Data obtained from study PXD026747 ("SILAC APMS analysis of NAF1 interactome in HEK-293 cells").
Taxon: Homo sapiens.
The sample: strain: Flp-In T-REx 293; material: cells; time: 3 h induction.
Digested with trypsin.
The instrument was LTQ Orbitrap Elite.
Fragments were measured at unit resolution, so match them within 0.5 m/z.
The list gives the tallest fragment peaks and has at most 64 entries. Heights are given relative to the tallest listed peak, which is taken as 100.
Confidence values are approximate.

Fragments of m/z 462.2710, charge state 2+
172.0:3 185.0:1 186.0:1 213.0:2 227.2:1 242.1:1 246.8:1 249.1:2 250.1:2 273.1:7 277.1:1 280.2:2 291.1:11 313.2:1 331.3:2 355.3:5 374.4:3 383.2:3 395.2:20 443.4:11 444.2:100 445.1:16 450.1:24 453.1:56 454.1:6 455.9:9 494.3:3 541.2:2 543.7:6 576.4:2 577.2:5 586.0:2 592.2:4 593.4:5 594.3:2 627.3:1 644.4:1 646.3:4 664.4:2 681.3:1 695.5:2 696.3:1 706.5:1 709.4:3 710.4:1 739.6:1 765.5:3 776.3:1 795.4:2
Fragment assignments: y7++ (383.2), prec-H2O++ (453.1), y4+ (494.3), y5-NH3+ (576.4), y5+ (593.4), y5+ iso1 (594.3), y6-H2O+ (646.3), y7+ (765.5)
Best hit: GTTAVLTEK(+4.03) (confidence 90%)
Molecular formula: C39H66[2H]4N10O15
Theoretical neutral mass: 922.5273 Da
Share of listed intensity explained: 23%
Backbone bonds with an ion: 3 of 8
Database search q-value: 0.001
From protein: Proteasome subunit beta type-7 (PSMB7, Q99436)
Position in protein: 250-258